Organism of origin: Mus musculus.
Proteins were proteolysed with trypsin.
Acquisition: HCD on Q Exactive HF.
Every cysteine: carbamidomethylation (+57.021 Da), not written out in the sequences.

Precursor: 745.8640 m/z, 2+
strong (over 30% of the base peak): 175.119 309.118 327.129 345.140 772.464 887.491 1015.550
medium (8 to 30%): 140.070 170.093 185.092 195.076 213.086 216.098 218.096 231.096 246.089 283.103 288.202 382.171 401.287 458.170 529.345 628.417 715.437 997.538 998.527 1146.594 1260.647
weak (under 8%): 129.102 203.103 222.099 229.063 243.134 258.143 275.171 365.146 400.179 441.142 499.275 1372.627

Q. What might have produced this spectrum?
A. ETNMQDGSVQIIR (confidence 0.99)

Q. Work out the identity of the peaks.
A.
175.12	y1
203.10	a2
213.09	b2-H2O
216.10	int. TN
218.10	int. NM-CO
231.10	b2
246.09	int. NM
288.20	y2
327.13	b3-H2O
345.14	b3
401.29	y3
458.17	b4-H2O
499.28	y9-H2O²⁺
529.35	y4
628.42	y5
715.44	y6
772.46	y7
887.49	y8
997.54	y9-H2O
998.53	y9-NH3
1015.55	y9
1146.59	y10

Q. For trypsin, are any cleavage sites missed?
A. Missed cleavages: none.

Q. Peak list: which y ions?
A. y1, y2, y3, y4, y5, y6, y7, y8, y9 and y10.

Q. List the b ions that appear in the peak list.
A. b2 and b3.